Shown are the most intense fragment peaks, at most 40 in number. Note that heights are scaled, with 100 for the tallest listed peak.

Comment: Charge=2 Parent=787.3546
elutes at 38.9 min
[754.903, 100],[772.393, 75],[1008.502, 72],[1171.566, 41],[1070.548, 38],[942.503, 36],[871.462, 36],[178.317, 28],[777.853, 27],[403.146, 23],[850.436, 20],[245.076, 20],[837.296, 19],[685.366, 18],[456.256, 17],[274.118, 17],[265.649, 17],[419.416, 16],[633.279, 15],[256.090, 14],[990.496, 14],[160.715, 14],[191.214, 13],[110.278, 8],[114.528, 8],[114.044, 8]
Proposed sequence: GTDEYGTTTEVMAAK
Chance of being right: 60%
Identified fragments:
b3-H2O: 256.090
b4: 403.146
y8: 850.436
y10-H2O: 990.496
y10: 1008.502
y11: 1171.566

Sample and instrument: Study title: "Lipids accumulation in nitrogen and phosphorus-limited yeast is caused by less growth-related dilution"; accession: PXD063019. Organisms in this study: Yarrowia lipolytica and Rhodotorula toruloides. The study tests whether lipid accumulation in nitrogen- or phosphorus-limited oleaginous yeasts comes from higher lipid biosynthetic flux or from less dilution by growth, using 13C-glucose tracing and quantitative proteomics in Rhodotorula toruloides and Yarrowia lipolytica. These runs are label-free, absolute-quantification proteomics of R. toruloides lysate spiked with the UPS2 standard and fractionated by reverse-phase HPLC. Conditions of this sample: strain: IFO0880; material: cells; method: label-free data-dependent acquisition, Orbitrap Fusion Lumos. Proteins were proteolysed with trypsin. Fragmentation was carried out by HCD.